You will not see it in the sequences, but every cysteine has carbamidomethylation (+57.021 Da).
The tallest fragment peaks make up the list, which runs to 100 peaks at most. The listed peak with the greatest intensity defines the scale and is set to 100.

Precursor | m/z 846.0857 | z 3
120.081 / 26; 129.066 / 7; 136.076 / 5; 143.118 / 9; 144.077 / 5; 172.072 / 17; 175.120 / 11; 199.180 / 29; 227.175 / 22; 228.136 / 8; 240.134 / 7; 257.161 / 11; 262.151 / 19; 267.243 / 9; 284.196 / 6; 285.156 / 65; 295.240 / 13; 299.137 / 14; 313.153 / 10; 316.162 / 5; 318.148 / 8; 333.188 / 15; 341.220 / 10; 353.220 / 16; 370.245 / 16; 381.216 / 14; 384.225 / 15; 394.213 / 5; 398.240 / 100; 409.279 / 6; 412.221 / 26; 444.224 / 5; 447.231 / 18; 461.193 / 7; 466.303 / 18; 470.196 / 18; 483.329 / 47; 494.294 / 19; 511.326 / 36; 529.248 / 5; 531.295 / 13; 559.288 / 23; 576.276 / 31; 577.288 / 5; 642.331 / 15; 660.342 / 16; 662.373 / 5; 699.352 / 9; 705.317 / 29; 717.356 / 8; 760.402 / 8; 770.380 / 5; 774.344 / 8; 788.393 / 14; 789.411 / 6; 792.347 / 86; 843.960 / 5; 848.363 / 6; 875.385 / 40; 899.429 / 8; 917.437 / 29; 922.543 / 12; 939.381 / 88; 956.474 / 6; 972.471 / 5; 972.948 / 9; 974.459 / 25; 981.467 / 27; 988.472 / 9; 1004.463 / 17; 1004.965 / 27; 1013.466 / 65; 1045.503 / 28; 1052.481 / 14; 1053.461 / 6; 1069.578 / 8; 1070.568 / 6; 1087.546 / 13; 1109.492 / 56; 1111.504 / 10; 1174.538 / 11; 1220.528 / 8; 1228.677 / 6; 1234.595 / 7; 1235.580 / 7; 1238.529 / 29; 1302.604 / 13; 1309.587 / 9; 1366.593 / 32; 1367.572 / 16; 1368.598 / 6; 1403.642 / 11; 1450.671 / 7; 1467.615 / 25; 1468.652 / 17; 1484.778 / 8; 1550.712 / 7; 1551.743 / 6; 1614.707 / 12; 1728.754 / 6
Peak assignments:
y1 +R 175.120
y2 +S 262.151
y3 +A 333.188
y4 +N 447.231
y5 +E 576.276
y6 +E 705.317
y7 +S 792.347
y8 +M[Oxidation] 939.381
y8 2+ 470.196
y9 +I 1052.481
y10 +G 1109.492
y11 +E 1238.529
y12 +A 1309.587
y13 +G 1366.593
y15 +FT 1614.707
y20 2+ 1013.466
b2 +IL 227.175
b3 +N 341.220
b4 +G 398.240
b5 +I 511.326
b10 922.543
b16 1484.778
y3-NH3 316.162
y7-H2O 774.344
y8-CH4SO 875.385
y8-H2O 2+ 461.193
y9-CH4SO 988.472
y11-CH4SO 1174.538
y11-H2O 1220.528
y14-CH4SO 1403.642
y15-CH4SO 1550.712
y20-CH4SO 2+ 981.467
y20-H2O 2+ 1004.463
y20-NH3 2+ 1004.965
b4-NH3 381.216
b5-NH3 494.294
a2 199.180
a4 370.245
a5 483.329
internal GA 129.066
internal NG-CO 144.077
internal NG 172.072
internal LN 228.136
internal LNG 285.156
internal PSGG 299.137
internal GIM[Oxidation] 318.148
internal PSGGL 412.221
internal PSGGLF 559.288
immonium F 120.081
Proposed peptide: ILNGIPSGGLFTGAEGIM[Oxidation]SEENASR
Chance of being right: 99%
Formula: C107H174N30O39S
Precursor error: +3.1 ppm
Matched intensity: 70%
Protein: probable leucine aminopeptidase 2 (lap2, Q2ULM2)
Taxon: Aspergillus oryzae
Termini: one end was not made by the enzyme

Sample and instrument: The study covers Lathyrus oleraceus and Aspergillus oryzae RIB40. Sample conditions: material: aqueous extract of colonized pea; time: 7 days; medium: whole yellow pea (solid-state fermentation). Enzymatic digestion was performed using trypsin. What were the spectra measured on? Orbitrap Exploris 480.